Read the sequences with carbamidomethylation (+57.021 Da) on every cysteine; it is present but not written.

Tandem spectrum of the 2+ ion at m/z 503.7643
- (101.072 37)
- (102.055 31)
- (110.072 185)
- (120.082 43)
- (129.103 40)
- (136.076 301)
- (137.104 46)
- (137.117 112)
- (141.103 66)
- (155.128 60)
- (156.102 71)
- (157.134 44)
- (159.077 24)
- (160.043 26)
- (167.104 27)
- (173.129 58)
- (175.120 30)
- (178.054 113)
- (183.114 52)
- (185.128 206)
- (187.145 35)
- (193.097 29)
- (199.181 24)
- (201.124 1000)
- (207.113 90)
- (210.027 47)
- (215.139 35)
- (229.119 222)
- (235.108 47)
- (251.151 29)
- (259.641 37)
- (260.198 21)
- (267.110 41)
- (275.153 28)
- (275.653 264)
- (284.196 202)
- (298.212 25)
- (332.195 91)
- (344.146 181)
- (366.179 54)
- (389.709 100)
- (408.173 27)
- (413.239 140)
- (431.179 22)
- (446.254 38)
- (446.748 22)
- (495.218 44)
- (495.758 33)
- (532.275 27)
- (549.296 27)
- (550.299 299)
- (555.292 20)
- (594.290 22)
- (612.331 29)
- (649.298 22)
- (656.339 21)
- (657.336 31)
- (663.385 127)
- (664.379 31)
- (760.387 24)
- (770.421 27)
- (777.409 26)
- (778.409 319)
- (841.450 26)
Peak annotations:
185.13  y1+ +R[Label:13C(6)15N(4)]
284.20  y2+ +V
413.24  y3+ +E
550.30  y4+ +H
275.65  y4++
663.39  y5+ +I
332.20  y5++
778.41  y6+ +D
389.71  y6++
446.25  y7++ +I
229.12  b2+ +DI
344.15  b3+ +D
594.29  b5+ +IH
201.12  a2+
251.15  int. IH
267.11  int. HE
366.18  int. DIH
495.22  int. DIHE
102.06  immonium E
110.07  immonium H
Putative IDs:
1) DIDIHEVR[Label:13C(6)15N(4)] (confidence 0.99)
Modifications: a heavy SILAC label on R8
Chemical formula: C36[13C]6H69N9[15N]4O15
Error: +2.2 ppm
Explained intensity: 64%
From protein: Heterogeneous nuclear ribonucleoprotein U (HNRNPU, Q00839)
Order not shown by the fragments: none

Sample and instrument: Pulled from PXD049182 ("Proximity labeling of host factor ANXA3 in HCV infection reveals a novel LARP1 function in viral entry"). Recorded for this sample: organism: Homo sapiens; hepatitis C virus; strain: Huh7.5; material: cell lysate streptavidin pull-down; extract: biotinylated proteins, streptavidin enrichment, in-gel trypsin digest. The enzyme used for digestion was trypsin. The mass spectrometer used was Q Exactive, with HCD as the fragmentation method.